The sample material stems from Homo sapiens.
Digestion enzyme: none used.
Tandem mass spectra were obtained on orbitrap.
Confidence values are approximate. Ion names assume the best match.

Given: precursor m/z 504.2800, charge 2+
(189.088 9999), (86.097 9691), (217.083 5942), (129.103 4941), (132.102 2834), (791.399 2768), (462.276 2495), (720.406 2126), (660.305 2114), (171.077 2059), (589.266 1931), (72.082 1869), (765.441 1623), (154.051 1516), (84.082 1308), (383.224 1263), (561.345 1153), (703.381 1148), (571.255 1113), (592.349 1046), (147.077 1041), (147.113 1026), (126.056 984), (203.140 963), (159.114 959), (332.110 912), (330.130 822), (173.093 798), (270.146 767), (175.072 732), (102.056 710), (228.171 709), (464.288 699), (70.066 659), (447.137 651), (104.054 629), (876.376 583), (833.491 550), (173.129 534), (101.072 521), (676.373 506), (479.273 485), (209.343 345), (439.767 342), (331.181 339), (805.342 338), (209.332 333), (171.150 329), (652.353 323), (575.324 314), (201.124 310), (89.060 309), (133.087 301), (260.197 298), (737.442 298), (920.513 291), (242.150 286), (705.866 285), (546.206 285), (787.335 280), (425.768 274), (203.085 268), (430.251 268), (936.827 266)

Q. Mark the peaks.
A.
84.082  imm. K-NH3
86.097  imm. L/I
101.072  imm. Q
129.103  y1-H2O
147.077  a2
147.113  y1
175.072  b2
260.197  y2
270.146  b3-H2O
464.288  y4
575.324  y5-NH3
592.349  y5
703.381  y6-NH3
720.406  y6
833.491  y7

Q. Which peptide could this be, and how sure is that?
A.
* SSLQQGFLK (high)
Apparently also in the isolation window: SEDDVKMAL, charge 2, m/z 504.24; its peaks: y1 132.102, y2 203.140, b2 217.083, b3 332.110, b4 447.137, y4 462.276, b5 546.206, y5 561.345, y6 676.373, y7 791.399, b7 805.342, b8 876.376